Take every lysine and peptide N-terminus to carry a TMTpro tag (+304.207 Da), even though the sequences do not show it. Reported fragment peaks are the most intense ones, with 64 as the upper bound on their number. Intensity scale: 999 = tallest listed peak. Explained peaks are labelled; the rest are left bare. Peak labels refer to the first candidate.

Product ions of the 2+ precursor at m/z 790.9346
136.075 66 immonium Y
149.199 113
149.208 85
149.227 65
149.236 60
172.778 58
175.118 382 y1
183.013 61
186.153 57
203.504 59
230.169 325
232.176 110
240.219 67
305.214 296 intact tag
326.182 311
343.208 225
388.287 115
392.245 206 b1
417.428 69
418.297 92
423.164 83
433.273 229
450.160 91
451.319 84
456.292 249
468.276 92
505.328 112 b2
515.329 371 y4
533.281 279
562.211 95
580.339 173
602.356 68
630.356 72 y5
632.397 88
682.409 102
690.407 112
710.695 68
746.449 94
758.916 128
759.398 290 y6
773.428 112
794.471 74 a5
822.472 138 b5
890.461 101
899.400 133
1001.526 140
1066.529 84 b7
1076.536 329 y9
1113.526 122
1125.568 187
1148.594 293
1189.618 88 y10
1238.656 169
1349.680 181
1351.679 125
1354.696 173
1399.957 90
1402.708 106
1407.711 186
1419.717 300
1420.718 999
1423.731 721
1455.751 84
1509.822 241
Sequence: SIPGYEDINLR, confident
Molecular formula: C64[13C]7H114N16[15N]2O22
Monoisotopic mass: 1579.8531 Da
Mass error: +1.0 ppm
Explained intensity: 23%
Cleavages seen: 6 of 10
Protein: Biotin--protein ligase (Hlcs, Q920N2)
Precursor neutral mass: 1579.855 Da

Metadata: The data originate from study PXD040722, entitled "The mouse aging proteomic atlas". Sample source (organism): Mus musculus. Conditions of this sample: strain: C57BL/6J; genotype: wild type; mixed in run: ages 6, 15, 24 and 30 months. Proteolytic enzyme: trypsin. The instrument used was Orbitrap Fusion Lumos.